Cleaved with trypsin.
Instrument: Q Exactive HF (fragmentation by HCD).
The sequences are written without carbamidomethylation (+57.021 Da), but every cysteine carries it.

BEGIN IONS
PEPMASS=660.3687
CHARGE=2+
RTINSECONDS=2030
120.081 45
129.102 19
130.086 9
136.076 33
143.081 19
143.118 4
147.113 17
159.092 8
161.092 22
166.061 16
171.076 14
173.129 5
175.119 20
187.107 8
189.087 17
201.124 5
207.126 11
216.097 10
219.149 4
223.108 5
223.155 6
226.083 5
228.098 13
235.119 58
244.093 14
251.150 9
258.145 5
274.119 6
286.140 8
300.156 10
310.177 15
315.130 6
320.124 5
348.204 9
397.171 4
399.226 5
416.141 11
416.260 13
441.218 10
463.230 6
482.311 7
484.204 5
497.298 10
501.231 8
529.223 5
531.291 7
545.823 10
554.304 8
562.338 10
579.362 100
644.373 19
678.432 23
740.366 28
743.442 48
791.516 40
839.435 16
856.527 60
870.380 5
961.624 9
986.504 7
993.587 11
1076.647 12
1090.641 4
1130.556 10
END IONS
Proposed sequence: NEDGILVPPPLR
Conf.: confident
Could also be: nothing close
Modified residues: none | Elemental formula: C59H98N16O18 | Intensity explained: 30% | Bond coverage: 8 of 11 | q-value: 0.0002 | Neutral mass: 1318.723 Da | Order not fixed by the main ion series: N1-E2, P9-L11
Interpreted peaks:
579.362,y5
791.516,y7
678.432,y6
175.119,y1
244.093,b2
1076.647,y10
416.141,b4
216.097,a2
562.338,y5-NH3
961.624,y9
286.140,internal DGI
501.231,a5
482.311,y4
226.083,b2-H2O
529.223,b5
399.226,internal DGIL
Further peaks fit a co-eluting peptide: STGSFVGELMYK (2+, m/z 659.82): y1 147.113, b2 189.087, y2 310.177, y3 441.218, y4 554.304, y6 740.366, y7 839.435, y8 986.504, y10 1130.556